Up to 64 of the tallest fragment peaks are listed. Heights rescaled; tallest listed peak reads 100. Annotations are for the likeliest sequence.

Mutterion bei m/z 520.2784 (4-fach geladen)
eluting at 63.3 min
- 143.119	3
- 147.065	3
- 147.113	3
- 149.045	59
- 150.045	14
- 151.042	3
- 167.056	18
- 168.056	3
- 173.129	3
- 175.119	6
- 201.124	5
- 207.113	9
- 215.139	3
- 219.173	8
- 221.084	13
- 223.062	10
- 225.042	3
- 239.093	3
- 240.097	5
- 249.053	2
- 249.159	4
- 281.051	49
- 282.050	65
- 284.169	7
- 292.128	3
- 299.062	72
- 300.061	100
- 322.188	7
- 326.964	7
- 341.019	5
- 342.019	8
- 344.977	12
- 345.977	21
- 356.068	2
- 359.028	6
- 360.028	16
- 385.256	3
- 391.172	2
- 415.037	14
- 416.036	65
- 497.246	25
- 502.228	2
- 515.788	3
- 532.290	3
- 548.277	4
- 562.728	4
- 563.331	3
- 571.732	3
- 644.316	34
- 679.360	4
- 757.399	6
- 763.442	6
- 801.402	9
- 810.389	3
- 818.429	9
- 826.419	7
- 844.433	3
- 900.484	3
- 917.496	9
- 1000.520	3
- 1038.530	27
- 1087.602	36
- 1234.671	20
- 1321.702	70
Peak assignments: 175.119 (y1), 322.188 (y2), 548.277 (y4), 818.429 (y7), 917.496 (y8), 515.788 (y9²⁺), 1087.602 (y10), 1234.671 (y11), 1321.702 (y12), 497.246 (b4), 644.316 (b5), 757.399 (b6), 844.433 (b7), 801.402 (y7-NH3), 826.419 (b7-H2O), 292.128 (int(SFG))
Leading candidate: RQPDFISFGLVGGRPEFR (99%)
Elemental formula: C95H144N28O25
Calculated monoisotopic mass: 2077.0857 Da
Precursor mass error: -0.6 ppm
Protein match: Basement membrane-specific heparan sulfate proteoglycan core protein (HSPG2, P98160)
Protein's organism: Homo sapiens
Measured neutral mass: 2077.084 Da
Termini: one end was not made by the enzyme
Stretches of unproven order: R1-D4, G12-R14, P15-E16

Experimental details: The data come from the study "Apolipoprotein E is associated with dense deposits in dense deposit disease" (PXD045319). Sample species: Homo sapiens. The sample: material: laser-microdissected glomeruli (FFPE kidney biopsy); clinical group: C3 glomerulonephritis. The proteins underwent trypsin digestion.